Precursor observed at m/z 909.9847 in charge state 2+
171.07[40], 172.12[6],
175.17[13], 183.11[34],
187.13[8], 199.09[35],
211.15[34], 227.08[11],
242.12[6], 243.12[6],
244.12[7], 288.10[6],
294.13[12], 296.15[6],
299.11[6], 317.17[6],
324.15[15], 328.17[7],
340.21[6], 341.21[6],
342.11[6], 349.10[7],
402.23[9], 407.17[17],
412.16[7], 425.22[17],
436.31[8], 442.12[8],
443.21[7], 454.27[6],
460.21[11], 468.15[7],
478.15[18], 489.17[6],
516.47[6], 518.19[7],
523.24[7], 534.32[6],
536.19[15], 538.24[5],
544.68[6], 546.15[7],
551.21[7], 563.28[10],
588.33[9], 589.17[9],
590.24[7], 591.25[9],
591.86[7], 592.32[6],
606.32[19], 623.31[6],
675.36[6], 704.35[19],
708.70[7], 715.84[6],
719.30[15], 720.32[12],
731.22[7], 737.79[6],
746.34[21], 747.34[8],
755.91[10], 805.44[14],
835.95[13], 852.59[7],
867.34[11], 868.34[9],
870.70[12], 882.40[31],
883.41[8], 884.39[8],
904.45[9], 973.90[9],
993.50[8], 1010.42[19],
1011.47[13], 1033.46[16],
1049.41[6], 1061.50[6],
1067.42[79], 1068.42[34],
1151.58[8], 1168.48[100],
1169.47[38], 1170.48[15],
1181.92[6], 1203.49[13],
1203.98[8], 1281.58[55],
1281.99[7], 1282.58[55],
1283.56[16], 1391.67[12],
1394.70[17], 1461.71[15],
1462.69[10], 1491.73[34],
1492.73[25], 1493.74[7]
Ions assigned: 171.07 (a2); 175.17 (y1); 199.09 (b2); 328.17 (b3); 407.17 (b4-H2O); 425.22 (b4); 460.21 (y4-H2O); 478.15 (y4); 534.32 (y9^2+); 538.24 (b5); 589.17 (y5-NH3); 606.32 (y5); 623.31 (a6); 719.30 (y6); 746.34 (y13^2+); 882.40 (y7); 883.41 (y7 13C); 993.50 (y8-NH3); 1010.42 (y8); 1011.47 (y8 13C); 1049.41 (y9-H2O); 1067.42 (y9); 1068.42 (y9 13C); 1168.48 (y10); 1169.47 (y10 13C); 1281.58 (y11); 1394.70 (y12); 1491.73 (y13); 1492.73 (y13 13C)
Suggested sequence: VVEPILTGQYLQTSDR (near certain, 99%)
Chemical formula: C80H131N21O27
Calculated mass: 1817.9523 Da
Error: +1.4 ppm
Share of listed intensity explained: 50%
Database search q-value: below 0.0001
Protein: NAD(P)H-quinone oxidoreductase subunit K (ndhK, Q10YT4)
Protein's organism: Trichodesmium erythraeum
Order taken from the database: T13-D15

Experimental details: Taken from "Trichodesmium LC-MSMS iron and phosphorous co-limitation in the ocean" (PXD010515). The sample analysed here came from Trichodesmium erythraeum IMS101. Sample conditions: strain: IMS101. Proteolysis was carried out with trypsin. Mass spectrometer: Orbitrap Fusion. Fragment masses are of low resolution, good to about 0.5 m/z.